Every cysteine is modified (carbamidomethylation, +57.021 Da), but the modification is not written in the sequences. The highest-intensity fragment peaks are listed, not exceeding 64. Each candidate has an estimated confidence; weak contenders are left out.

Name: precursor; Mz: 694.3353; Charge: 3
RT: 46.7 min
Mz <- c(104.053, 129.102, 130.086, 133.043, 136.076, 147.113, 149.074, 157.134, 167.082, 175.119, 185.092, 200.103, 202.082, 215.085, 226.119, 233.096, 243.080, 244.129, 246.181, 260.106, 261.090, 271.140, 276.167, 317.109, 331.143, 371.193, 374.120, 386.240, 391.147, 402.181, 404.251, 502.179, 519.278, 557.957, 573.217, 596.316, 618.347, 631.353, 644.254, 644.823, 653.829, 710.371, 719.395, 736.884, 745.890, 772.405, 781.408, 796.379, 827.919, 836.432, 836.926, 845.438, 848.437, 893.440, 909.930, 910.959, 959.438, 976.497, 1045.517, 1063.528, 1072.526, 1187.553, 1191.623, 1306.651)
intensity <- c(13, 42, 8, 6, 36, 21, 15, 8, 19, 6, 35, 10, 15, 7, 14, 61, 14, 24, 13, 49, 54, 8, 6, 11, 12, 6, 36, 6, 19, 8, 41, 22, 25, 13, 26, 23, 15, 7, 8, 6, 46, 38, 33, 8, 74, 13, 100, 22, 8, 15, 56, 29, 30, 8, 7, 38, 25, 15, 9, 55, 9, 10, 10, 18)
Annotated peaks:
147.113	y1 +K
246.181	y2 +V
404.251	y4 +GT
519.278	y5 +N[+0.9840]
618.347	y6 +V
719.395	y7 +T
848.437	y8 +E
976.497	y9 +Q
1063.528	y10 +S
1191.623	y11 +K
596.316	y11++
1306.651	y12 +D
653.829	y12++
710.371	y13++ +I
745.890	y14++ +A
781.408	y15++ +A
845.438	y16++ +Q
910.959	y17++ +M
261.090	b2 +EM
129.102	y1-H2O
130.086	y1-NH3
386.240	y4-H2O
1045.517	y10-H2O
644.823	y12-H2O++
736.884	y14-H2O++
772.405	y15-H2O++
836.432	y16-H2O++
836.926	y16-NH3++
243.080	b2-H2O
374.120	b3-H2O
502.179	b4-H2O
573.217	b5-H2O
644.254	b6-H2O
959.438	b18-NH3++
233.096	a2
200.103	QA internal
244.129	DK internal
260.106	MQ internal
271.140	QAA internal
331.143	MQA internal
371.193	AAID internal
391.147	MMQ internal
402.181	MQAA internal
104.053	Imm-M
Call: EMMQAAIDKSQETVN[+0.9840]GTVK - confident
Molecular formula: C85H145N23O33S2 | Precursor error: +1.2 ppm | Matched intensity: 82% | Bonds covered: 16 of 18 | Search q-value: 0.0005 | Protein match: Argininosuccinate synthase (argG, A0AA86ANM8) | Location: 328-346 | Protein's organism: Sulfurospirillum multivorans | Precursor neutral mass: 2079.984 Da | Residues whose order the peaks leave open: E1-M2, G16-T17

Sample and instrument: Species listed for the study: Sulfurospirillum multivorans and Sulfurospirillum cavolei NBRC 109482. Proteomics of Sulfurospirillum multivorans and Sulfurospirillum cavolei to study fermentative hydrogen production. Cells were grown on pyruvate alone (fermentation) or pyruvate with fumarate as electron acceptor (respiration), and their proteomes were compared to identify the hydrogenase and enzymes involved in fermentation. The sample: material: cells; extract: crude extract, short SDS gel cleanup. Digest: trypsin. Measured on Orbitrap Fusion (HCD).